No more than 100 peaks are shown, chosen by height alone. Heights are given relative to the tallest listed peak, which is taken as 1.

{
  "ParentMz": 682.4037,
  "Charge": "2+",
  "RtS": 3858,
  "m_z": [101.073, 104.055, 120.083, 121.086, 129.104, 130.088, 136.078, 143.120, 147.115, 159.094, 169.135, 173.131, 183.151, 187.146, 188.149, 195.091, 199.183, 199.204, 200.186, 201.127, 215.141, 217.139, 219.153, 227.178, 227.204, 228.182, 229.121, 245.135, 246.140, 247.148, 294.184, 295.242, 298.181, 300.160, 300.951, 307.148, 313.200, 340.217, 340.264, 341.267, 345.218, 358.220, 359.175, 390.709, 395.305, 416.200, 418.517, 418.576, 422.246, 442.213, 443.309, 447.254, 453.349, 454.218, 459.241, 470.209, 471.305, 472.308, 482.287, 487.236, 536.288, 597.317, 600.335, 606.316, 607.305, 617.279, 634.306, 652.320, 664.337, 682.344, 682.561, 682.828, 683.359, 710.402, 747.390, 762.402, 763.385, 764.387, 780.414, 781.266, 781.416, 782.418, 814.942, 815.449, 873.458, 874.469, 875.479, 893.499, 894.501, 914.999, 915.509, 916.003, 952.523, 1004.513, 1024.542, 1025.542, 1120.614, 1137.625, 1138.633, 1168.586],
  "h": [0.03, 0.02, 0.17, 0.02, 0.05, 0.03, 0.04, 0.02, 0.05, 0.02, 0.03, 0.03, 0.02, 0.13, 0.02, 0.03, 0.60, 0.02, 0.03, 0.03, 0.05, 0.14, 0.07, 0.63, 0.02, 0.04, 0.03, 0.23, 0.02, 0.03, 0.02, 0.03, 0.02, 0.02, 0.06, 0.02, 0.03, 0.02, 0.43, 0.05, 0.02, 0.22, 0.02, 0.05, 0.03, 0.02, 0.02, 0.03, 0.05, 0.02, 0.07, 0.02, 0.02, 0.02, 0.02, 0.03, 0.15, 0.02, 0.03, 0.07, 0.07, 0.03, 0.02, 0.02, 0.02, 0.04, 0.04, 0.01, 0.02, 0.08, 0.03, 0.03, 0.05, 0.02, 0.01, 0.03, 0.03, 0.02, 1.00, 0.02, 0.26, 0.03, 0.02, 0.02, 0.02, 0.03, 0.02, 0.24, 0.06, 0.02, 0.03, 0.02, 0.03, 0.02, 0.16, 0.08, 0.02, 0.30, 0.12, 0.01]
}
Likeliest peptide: IILMIPFNGAFK (99%)
PTMs: none; Molecular formula: C67H106N14O14S; Share of listed intensity explained: 77%; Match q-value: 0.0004; Observed mass: 1362.793 Da
Matched peaks: 780.414 -> y7 | 227.178 -> b2 | 199.183 -> a2 | 340.264 -> b3 | 1137.625 -> y10 | 781.416 -> y7+i | 893.499 -> y8 | 245.135 -> internal LM | 358.220 -> internal ILM | 120.083 -> imm(F) | 1024.542 -> y9 | 471.305 -> b4 | 217.139 -> internal LM-CO | 1138.633 -> y10+i | 1025.542 -> y9+i | 536.288 -> y5 | 443.309 -> a4 | 487.236 -> internal PFNGA | 894.501 -> y8+i | 422.246 -> y4 | 390.709 -> y7²⁺ | 129.104 -> y1-H2O | 147.115 -> y1 | 341.267 -> b3+i | 634.306 -> internal PFNGAF | 228.182 -> b2+i | 200.186 -> a2+i | 763.385 -> y7-NH3 | 130.088 -> y1-NH3 | 782.418 -> y7+2i | 294.184 -> y2 | 359.175 -> internal PFN | 472.308 -> b4+i | 447.254 -> y8²⁺ | 416.200 -> internal PFNG | 121.086 -> imm(F)+i | 246.140 -> internal LM+i | 104.055 -> imm(M) | 764.387 -> y7-NH3+i

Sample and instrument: The sample: material: bacterial cells; medium: meat simulation medium; time: exponential growth phase. The protein sample was treated with trypsin for digestion. MS instrument: Q Exactive HF-X | fragmentation: HCD.